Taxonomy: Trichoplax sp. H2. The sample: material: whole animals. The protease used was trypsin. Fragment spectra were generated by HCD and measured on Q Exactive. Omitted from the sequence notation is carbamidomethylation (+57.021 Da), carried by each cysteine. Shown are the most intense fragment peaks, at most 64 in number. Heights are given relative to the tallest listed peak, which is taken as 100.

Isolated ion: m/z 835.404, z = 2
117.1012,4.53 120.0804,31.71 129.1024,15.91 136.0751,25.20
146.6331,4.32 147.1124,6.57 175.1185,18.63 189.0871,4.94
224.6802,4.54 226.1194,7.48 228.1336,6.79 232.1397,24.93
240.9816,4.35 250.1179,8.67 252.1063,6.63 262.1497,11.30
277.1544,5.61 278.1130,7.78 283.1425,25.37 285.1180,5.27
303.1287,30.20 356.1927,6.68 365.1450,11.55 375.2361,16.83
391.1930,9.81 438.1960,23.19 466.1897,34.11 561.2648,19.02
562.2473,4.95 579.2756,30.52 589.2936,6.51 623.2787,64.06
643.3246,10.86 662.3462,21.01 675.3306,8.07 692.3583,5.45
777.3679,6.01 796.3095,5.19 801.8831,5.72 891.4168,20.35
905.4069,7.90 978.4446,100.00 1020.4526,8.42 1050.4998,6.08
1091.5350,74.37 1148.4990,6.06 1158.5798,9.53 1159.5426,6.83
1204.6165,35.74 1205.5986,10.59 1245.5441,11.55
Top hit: TSNYLISNDATDLSR [confident, 99%]
Chemical formula: C69H112N20O28 | Theoretical neutral mass: 1668.7955 Da | Explained intensity: 62% | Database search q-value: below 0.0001 | From protein: Tubby-like protein (TRIADDRAFT_33067, B3SBY7) | Position in protein: 51-65 | Observed mass: 1668.793 Da
Assigned peaks: 136.0751: immonium Y | 175.1185: y1 | 189.0871: b2 | 250.1179: internal NY-CO | 262.1497: y2 | 277.1544: internal YL | 278.1130: internal NY | 285.1180: b3-H2O | 303.1287: b3 | 365.1450: internal SNY | 375.2361: y3 | 438.1960: a4 | 466.1897: b4 | 561.2648: b5-H2O | 562.2473: b5-NH3 | 579.2756: b5 | 662.3462: y6 | 675.3306: b6-NH3 | 692.3583: b6 | 777.3679: y7 | 891.4168: y8 | 978.4446: y9 | 1091.5350: y10 | 1204.6165: y11